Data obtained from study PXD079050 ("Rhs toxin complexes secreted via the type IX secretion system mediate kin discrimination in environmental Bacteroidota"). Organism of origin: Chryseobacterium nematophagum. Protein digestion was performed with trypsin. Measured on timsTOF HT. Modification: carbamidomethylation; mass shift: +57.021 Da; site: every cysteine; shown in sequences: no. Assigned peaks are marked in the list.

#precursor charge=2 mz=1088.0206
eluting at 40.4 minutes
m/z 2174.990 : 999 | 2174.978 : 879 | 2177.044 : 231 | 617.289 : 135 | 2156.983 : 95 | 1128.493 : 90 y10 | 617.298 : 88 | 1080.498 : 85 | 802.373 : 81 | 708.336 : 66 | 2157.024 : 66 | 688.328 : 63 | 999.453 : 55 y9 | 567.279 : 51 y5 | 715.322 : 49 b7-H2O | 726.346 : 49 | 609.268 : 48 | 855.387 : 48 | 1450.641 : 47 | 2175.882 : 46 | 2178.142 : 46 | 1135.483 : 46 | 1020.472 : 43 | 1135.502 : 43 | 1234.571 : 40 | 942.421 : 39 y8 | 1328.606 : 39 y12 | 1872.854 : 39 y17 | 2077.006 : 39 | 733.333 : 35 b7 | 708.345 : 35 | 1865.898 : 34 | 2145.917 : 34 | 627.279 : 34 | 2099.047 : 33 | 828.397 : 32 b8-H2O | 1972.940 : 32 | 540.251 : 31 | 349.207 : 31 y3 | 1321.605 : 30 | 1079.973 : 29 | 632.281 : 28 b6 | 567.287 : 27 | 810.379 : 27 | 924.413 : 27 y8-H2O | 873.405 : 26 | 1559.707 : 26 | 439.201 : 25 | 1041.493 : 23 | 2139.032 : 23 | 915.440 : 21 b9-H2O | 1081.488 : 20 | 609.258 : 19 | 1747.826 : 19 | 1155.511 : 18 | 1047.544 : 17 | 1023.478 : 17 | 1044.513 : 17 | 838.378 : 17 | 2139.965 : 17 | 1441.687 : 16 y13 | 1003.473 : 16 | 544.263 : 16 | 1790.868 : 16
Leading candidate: TTVTDNTLSLQ[Deamidated]GM[Oxidation]EVSMTTK via the M+1 peak
Est. probability: 80%